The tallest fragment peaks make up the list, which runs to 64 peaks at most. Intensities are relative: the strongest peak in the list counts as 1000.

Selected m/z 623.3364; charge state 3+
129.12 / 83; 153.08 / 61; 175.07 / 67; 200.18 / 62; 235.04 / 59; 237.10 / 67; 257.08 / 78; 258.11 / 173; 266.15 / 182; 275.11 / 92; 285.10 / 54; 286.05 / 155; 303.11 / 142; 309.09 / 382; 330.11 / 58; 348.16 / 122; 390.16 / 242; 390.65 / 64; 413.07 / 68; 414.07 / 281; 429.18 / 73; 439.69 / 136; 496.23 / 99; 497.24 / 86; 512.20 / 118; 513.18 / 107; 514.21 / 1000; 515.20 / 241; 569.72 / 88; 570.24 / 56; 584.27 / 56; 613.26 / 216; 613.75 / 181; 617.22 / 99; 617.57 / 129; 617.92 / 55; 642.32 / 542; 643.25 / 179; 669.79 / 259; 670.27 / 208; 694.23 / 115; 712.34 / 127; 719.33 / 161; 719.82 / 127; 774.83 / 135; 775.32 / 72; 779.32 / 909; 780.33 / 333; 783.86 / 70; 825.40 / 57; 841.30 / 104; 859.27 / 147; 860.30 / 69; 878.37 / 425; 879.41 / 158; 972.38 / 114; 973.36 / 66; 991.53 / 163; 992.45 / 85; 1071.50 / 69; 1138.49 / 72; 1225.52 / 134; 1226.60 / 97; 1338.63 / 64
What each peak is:
mz,ion
514.21,y4
779.32,y6
642.32,y5
878.37,y7
780.33,y6 13C
414.07,b3-NH3
669.79,y11^2+
390.16,y6^2+
515.20,y4 13C
613.26,y10^2+
991.53,y8
719.33,y12^2+
879.41,y7 13C
286.05,b2-NH3 or y2-NH3
303.11,y2
439.69,y7^2+ or b7^2+
1225.52,y10
617.57,prec-H2O^3+
712.34,b6-H2O
512.20,b4-H2O
275.11,a2
569.72,y9^2+
992.45,y8 13C
1138.49,y9
1071.50,b9-H2O
413.07,b3-H2O
175.07,y1
1338.63,y11
Ranking:
1) QC[+71.0371]QVLSFIVHKPNQR | medium
Precursor neutral mass: 1866.987 Da

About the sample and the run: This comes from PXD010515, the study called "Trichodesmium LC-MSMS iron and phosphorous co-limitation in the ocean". Sample species: Trichodesmium erythraeum IMS101. The sample: strain: IMS101. The digesting enzyme was trypsin. The instrument in this experiment was Orbitrap Fusion. Fragment masses are of low resolution, good to about 0.5 m/z.